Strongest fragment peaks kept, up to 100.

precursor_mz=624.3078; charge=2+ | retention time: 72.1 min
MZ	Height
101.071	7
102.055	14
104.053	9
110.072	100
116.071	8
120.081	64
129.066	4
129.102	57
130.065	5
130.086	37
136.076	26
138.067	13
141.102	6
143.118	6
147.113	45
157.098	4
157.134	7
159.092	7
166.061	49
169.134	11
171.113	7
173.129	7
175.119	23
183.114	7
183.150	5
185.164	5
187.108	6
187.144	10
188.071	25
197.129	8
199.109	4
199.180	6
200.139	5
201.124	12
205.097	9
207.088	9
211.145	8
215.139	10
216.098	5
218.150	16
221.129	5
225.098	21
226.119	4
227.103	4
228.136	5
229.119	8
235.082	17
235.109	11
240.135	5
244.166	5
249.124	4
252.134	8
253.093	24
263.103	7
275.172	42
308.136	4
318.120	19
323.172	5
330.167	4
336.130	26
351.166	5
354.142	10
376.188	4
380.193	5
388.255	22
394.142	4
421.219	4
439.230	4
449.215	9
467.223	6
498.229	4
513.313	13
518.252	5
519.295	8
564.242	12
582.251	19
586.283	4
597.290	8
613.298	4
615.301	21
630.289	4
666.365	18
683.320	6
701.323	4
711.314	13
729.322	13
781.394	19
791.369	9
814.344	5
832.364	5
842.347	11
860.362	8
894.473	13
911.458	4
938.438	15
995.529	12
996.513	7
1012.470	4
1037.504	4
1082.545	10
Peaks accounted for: 101.071 (internal GA-28); 104.053 (imm(M)); 110.072 (imm(H)); 120.081 (imm(F)); 129.066 (internal GA); 129.102 (y1-18); 130.086 (y1-17); 138.067 (a1); 143.118 (internal LG-28); 147.113 (y1); 166.061 (b1); 171.113 (internal LG); 187.144 (internal TL-28); 197.129 (internal TL-18); 200.139 (y2-18); 201.124 (y2-17); 215.139 (internal TL); 218.150 (y2); 225.098 (a2); 229.119 (internal LD); 235.082 (b2-18); 235.109 (internal DF-28); 253.093 (b2); 263.103 (internal DF); 275.172 (y3); 330.167 (internal TLD); 336.130 (b3-18); 354.142 (b3); 376.188 (internal LDF); 388.255 (y4); 394.142 (internal DFM); 439.230 (y8-17(2+)); 449.215 (b4-18); 467.223 (b4); 519.295 (y5); 564.242 (b5-18); 582.251 (b5); 615.301 (p-18(2+)); 666.365 (y6); 701.323 (a6); 711.314 (b6-18); 729.322 (b6); 781.394 (y7); 832.364 (a7); 842.347 (b7-18); 860.362 (b7); 894.473 (y8); 995.529 (y9); 1082.545 (y10)
First choice: (fo)-HSTLDFMLGAK (90%)
Mods: formylation on the N-terminus
Precursor error: -0.4 ppm
Share of listed intensity explained: 69%
Backbone bonds with an ion: 10 of 10
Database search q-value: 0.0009
Protein's organism: Homo sapiens
Order not fixed by the main ion series: none

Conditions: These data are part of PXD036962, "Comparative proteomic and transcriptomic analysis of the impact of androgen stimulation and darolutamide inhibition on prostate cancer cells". The sample was prepared from Homo sapiens. Proteins were proteolysed with trypsin. Data were collected with HCD fragmentation on Q Exactive Plus.